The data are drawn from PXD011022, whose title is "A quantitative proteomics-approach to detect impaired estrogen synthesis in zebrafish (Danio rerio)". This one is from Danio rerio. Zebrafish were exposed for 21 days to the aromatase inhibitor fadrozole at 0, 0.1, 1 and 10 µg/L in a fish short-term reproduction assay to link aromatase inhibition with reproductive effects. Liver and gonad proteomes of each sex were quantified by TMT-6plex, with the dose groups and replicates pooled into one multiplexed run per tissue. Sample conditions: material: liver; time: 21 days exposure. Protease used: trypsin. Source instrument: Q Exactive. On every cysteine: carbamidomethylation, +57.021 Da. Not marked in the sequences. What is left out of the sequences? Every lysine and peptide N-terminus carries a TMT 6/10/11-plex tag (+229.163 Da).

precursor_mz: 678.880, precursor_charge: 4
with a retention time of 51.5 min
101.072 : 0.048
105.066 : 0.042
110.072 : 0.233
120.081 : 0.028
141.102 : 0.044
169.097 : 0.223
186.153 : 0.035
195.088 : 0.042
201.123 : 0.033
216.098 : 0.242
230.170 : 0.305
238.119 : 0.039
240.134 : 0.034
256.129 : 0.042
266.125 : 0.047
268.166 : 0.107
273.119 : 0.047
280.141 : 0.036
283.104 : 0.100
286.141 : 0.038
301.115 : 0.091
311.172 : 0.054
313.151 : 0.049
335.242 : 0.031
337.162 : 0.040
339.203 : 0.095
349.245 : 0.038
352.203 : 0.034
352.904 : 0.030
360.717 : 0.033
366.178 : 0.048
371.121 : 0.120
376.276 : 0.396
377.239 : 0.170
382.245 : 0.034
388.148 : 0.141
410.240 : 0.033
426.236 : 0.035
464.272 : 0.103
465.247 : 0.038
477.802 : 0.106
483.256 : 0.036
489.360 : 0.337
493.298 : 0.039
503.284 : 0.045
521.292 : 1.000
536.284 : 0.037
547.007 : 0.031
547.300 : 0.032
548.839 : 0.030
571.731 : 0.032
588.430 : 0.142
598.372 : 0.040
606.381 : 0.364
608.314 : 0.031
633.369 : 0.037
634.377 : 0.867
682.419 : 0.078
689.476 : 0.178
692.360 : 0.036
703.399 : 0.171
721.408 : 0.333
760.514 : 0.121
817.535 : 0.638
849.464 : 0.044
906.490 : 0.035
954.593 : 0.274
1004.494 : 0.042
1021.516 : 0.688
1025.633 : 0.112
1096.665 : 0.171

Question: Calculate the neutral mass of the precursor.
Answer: The m/z less the proton mass (1.00728), all multiplied by 4, is 2711.491 Da.

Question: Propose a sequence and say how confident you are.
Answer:
1. FSGISQGDLAGSPAVAAHGATVLK [99%]

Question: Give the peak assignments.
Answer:
521.292	b3
634.377	b4
1021.516	b8
817.535	y6
376.276	y1
606.381	a4
489.360	y2
721.408	b5
230.170	tag ion
954.593	y7
216.098	SQ internal
110.072	imm. H
169.097	PA internal
689.476	y4
703.399	b5-H2O
1096.665	y9
377.239	b1
588.430	y3
388.148	SQGD internal
760.514	y5
1025.633	y8
268.166	PAV internal
477.802	y7++
464.272	b2
339.203	PAVA internal
301.115	QGD internal
682.419	y12++
313.151	AGSP internal
101.072	imm. Q
266.125	AHG internal
273.119	SQG internal
503.284	b3-H2O
141.102	PA-CO internal
849.464	b6
1004.494	b8-NH3
256.129	SPA internal
195.088	HG internal
337.162	AAHG internal
598.372	y10++
493.298	a3
238.119	SPA-H2O internal
349.245	a1
286.141	GDL internal
280.141	AAH internal
906.490	b7
410.240	PAVAA internal
201.123	IS internal
547.300	PAVAAH internal
548.839	y9++
120.081	imm. F

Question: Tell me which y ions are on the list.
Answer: y1, y2, y3, y4, y5, y6, y7, y8, y9, y10 and y12.

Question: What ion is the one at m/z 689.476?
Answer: At m/z 689.476 the ion is y4, which denotes the last 4 residues (TVLK), charge 1+.